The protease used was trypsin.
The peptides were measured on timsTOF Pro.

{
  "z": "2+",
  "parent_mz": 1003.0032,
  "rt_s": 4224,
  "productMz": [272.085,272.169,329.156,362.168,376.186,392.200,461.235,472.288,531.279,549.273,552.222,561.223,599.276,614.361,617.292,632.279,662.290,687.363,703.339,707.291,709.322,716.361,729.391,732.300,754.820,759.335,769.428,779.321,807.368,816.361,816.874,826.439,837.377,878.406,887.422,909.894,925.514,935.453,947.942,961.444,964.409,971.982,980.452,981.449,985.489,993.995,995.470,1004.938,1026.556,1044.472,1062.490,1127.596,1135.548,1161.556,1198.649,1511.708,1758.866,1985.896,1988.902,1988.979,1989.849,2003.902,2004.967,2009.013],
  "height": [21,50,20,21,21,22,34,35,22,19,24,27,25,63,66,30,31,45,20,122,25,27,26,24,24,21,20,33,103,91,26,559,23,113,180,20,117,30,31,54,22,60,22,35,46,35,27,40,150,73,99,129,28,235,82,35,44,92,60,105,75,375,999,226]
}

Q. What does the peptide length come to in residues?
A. The peptide has 19 residues.

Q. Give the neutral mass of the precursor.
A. The calculation (m/z − 1.00728) × 2 returns 2003.992 Da.

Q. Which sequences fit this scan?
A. VFVDSC(cam)VATTVPDAASIPR
ID confidence: 0.99

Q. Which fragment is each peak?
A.
ion	m/z
y8	826.439
b11-H2O	1161.556
y10	1026.556
y11	1127.596
y9	925.514
b8	878.406
b7	807.368
b10-H2O	1062.490
y12	1198.649
y6	614.361
b9-H2O	961.444
y2	272.169
y17	1758.866
y4	472.288
precursor-H2O^2+	993.995
b4	461.235
y7	729.391
internal FVD	362.168

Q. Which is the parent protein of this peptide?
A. Zona pellucida sperm-binding protein 3 (LOC109104305, A0A8C1R261, Cyprinus carpio), residues 302 to 320 (not unique: other genes encoding it, 6).